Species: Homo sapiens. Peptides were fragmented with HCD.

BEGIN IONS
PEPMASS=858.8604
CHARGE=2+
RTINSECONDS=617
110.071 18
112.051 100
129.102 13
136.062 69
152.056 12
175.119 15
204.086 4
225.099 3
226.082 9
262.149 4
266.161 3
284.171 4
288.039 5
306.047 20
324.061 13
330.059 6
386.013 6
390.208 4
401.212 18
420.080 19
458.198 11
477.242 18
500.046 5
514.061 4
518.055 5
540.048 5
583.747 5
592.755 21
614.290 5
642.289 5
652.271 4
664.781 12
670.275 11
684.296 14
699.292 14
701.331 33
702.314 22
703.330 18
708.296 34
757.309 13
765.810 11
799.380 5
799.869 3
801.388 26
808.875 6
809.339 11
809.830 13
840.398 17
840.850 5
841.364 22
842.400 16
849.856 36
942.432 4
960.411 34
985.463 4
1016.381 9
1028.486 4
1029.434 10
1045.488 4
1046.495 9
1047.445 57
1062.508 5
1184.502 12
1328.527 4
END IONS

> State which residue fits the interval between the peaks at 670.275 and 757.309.
A residue mass of 87.032, that of serine (S), matches the observed gap of 87.034.

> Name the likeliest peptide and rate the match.
VSDSGSHSGSDSHSGASR
Estimated confidence: high, 99%

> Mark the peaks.
110.071 = Imm-H | 175.119 = y(1) | 225.099 = int SH | 262.149 = y(2) | 390.208 = y(4) | 477.242 = y(5) | 583.747 = y(12)-H2O++ | 592.755 = y(12)++ | 652.271 = b(7)-H2O | 664.781 = y(14)++ | 670.275 = b(7) | 699.292 = y(15)-H2O++ | 701.331 = y(7) | 708.296 = y(15)++ | 757.309 = b(8) | 765.810 = y(16)++ | 849.856 = precursor-H2O++ | 960.411 = y(10) | 1016.381 = b(11) | 1029.434 = y(11)-H2O | 1047.445 = y(11) | 1184.502 = y(12)

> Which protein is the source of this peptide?
AP-4 complex accessory subunit Tepsin (TEPSIN, Q96N21), residues 209 to 226.

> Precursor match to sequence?
Theory gives m/z 858.8620; the error is then -1.9 ppm.

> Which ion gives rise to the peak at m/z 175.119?
That peak, m/z 175.119, is y(1): the last residue (R), charge 1+.

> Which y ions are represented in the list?
y1, y2, y4, y5, y7, y10, y11, y12, y14, y15 and y16.